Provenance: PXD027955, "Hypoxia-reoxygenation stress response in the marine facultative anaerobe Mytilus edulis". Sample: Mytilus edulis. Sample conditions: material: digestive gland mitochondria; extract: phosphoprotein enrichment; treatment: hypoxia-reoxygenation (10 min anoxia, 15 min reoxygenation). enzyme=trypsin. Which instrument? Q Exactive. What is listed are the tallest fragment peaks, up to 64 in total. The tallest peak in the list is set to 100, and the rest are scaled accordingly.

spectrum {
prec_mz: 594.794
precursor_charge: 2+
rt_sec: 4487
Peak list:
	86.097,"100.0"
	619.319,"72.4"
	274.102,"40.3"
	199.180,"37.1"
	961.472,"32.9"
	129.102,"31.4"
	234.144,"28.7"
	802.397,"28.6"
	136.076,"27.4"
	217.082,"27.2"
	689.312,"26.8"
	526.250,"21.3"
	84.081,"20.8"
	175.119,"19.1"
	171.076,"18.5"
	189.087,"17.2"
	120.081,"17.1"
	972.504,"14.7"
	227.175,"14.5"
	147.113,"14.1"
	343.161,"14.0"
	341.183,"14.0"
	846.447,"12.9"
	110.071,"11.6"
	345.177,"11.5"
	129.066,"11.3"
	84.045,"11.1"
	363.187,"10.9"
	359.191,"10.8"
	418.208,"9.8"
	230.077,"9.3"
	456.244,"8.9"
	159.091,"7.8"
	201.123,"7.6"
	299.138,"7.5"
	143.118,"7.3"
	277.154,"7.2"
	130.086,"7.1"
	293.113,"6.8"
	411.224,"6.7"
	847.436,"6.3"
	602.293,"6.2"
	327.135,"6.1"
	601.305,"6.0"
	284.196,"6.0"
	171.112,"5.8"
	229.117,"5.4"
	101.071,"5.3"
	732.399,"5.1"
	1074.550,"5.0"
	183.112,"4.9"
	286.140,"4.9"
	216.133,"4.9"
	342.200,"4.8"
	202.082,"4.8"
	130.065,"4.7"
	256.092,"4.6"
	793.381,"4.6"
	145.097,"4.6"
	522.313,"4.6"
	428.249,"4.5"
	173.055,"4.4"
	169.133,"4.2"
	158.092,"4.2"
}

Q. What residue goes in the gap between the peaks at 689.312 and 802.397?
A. Gap of 113.085 observed, consistent with residue mass 113.084 for leucine or isoleucine (L/I).

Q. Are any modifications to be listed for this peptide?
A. The answer is no.

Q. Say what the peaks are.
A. y_1+ (147.113); y_2+ (234.144); y_3+ (363.187); y_4+ (526.250); y_5+ (689.312); y_6+ (802.397); y_8+ (972.504); b_2+ (217.082); b_3+ (274.102); y_1-H2O+ (129.102); y_1-NH3+ (130.086); y_2-H2O+ (216.133); y_3-H2O+ (345.177); b_3-H2O+ (256.092); a_2+ (189.087); internal GL-CO (143.118); internal GL (171.112); internal DG (173.055); internal LL-CO (199.180); internal LL (227.175); internal LY (277.154); internal GLL (284.196); internal DGL (286.140); internal YE (293.113); internal YY-CO (299.138); internal YY (327.135); Imm-E-H2O (84.045); Imm-K-NH3 (84.081); Imm-L/I (86.097); Imm-Y (136.076)

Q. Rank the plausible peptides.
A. TDGLLYYESK (0.99)

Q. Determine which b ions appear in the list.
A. b2 and b3.